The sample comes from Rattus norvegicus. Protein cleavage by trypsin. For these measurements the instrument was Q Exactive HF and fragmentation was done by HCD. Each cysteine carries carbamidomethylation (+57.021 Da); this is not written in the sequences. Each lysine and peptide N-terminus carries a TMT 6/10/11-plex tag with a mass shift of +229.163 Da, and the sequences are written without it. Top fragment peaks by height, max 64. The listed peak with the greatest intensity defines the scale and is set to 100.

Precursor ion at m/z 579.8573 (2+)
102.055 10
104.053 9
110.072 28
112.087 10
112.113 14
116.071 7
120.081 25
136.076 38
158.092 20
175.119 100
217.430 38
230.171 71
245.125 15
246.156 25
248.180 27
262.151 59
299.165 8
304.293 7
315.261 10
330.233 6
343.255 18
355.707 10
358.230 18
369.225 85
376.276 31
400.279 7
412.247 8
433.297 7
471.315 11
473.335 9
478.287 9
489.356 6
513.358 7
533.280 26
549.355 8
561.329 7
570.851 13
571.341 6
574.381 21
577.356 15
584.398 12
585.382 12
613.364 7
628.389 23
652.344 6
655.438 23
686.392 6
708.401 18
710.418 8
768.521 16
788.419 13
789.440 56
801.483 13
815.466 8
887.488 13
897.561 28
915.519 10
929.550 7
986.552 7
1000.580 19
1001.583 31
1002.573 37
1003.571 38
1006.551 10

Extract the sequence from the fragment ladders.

The neutral mass is 1157.700 Da for the 2+ precursor at m/z 579.8573.

y ladder as read from the C-terminus, with water plus a proton (19.018) as the base:
y1 175.119: +156.101 = R
y2 262.151: +87.032 = S
y(n) 801.483: +539.332 = residues left unassigned
Subtract the last y ion from the whole peptide (MH+): 357.22 = Q with the terminal +229.16

Starting from a proton (1.007), the b series reads from the N-terminus:
b1 358.230: +357.223 = Q with the terminal +229.16
b2 471.315: +113.085 = L/I
b3 584.398: +113.083 = L/I
b4 655.438: +71.040 = A
b5 768.521: +113.083 = L/I
b6 897.561: +129.040 = E
Mass difference, last b ion to MH+ minus H2O: 243.14 = possibly R + S (order not shown)

The peptide QLLALESR is the match, with a theoretical mass of 1157.697 Da. Note that the steps do not separate L from I.

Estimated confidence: almost certain
Fragment matches: 102.055 is imm(E), 112.087 is imm(R-NH3), 158.092 is y1-NH3, 175.119 is y1, 230.171 is whole tag, 245.125 is y2-NH3, 262.151 is y2, 330.233 is a1, 358.230 is b1, 471.315 is b2, 570.851 is precursor-H2O²⁺, 571.341 is precursor-NH3²⁺, 584.398 is b3, 655.438 is b4, 768.521 is b5, 801.483 is y7, 897.561 is b6